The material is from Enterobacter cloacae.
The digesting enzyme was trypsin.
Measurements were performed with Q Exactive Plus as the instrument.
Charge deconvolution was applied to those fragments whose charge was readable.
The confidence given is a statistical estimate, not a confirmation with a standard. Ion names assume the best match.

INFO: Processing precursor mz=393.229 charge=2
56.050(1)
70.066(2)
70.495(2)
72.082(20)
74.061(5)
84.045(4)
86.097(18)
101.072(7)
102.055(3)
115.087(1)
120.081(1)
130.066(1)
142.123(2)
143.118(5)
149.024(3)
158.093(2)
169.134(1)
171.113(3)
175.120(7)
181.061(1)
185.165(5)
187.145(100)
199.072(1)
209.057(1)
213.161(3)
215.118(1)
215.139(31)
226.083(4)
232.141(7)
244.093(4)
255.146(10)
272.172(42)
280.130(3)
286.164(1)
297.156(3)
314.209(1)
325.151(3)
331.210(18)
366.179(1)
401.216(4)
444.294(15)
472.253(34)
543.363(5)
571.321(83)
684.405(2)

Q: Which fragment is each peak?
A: a2 at 187.15, y5 at 571.32, y2 at 272.17, y4 at 472.25, b2 at 215.14, immonium V at 72.08, immonium L/I at 86.10, y2-NH3 at 255.15, y1 at 175.12, internal-LV-CO at 185.17, a1 at 74.06, internal-VA-CO at 143.12, immonium E-H2O at 84.05, y3 at 401.22, internal-LV at 213.16, immonium E at 102.06, internal-VA at 171.11, immonium P at 70.07, y1-NH3 at 158.09, y6 at 684.41, y5²⁺ at 286.16, b3 at 314.21

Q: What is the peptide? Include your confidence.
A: TLVAEPR (confident, 99%)